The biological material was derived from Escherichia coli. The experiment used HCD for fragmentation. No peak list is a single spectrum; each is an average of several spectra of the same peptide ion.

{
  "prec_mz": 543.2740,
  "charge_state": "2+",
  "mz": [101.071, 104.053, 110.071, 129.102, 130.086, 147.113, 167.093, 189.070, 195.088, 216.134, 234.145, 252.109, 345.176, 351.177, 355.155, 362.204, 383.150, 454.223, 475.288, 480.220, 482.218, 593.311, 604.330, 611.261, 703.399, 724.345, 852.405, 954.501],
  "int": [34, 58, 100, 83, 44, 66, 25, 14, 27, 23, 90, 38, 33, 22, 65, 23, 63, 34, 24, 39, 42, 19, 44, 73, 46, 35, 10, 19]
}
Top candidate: MGGHVEIQSK (99%)
Formula: C45H76N14O15S
Bonds covered: 8 of 9
What each peak is:
m/z 101.071: imm. Q
m/z 104.053: imm. M
m/z 110.071: imm. H
m/z 129.102: y1-H2O
m/z 130.086: y1-NH3
m/z 147.113: y1
m/z 167.093: int(GH-CO)
m/z 189.070: b2
m/z 195.088: int(GH)
m/z 216.134: y2-H2O
m/z 234.145: y2
m/z 252.109: int(GGH)
m/z 345.176: y3-NH3
m/z 351.177: int(GGHV)
m/z 355.155: a4
m/z 362.204: y3
m/z 383.150: b4
m/z 454.223: a5
m/z 475.288: y4
m/z 482.218: b5
m/z 604.330: y5
m/z 611.261: b6
m/z 703.399: y6
m/z 724.345: b7
m/z 852.405: b8
m/z 954.501: y9